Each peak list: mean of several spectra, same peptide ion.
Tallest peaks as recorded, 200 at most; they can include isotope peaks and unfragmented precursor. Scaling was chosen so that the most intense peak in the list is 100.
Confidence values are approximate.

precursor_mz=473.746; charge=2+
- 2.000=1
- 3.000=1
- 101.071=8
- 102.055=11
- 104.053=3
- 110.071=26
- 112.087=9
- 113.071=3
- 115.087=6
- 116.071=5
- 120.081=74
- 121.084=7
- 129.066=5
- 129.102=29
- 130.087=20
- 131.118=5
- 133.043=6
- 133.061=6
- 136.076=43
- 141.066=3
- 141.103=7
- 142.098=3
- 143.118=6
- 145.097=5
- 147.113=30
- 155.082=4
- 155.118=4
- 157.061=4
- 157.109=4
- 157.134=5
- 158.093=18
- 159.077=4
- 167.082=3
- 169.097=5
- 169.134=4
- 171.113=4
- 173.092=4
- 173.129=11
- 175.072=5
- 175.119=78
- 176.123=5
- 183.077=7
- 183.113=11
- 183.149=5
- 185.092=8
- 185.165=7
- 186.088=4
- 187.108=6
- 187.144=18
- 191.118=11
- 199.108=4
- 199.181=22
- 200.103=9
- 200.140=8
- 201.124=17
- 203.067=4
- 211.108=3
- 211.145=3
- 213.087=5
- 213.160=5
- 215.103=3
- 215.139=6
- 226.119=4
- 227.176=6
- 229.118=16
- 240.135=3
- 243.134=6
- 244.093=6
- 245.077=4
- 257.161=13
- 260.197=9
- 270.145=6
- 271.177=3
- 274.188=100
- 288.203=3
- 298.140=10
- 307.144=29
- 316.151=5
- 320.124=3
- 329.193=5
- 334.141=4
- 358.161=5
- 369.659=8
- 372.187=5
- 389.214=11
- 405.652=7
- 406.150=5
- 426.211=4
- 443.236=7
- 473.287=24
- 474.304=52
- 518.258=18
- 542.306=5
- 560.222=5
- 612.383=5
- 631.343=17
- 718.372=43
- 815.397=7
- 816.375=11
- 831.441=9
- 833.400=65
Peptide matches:
* LN(+0.98)SLEDVR [confident, 99%]
PTMs: deamidation on N2; Formula: C39H67N11O16; From protein: Catalase HPII (katE, P21179); Stretches of unproven order: none
Ions assigned:
175.12	y1
274.19	y2
389.21	y3
518.26	y4
631.34	y5
718.37	y6
833.40	y7
229.12	b2
316.15	b3
157.11	y1-H2O
158.09	y1-NH3
257.16	y2-NH3
372.19	y3-NH3
815.40	y7-H2O
816.38	y7-NH3
211.11	b2-H2O
298.14	b3-H2O
201.12	a2
358.16	LED internal
102.06	immonium E
112.09	immonium R-NH3
176.12	y1 isotope

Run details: Sample from Escherichia coli. The spectra were recorded with HCD fragmentation.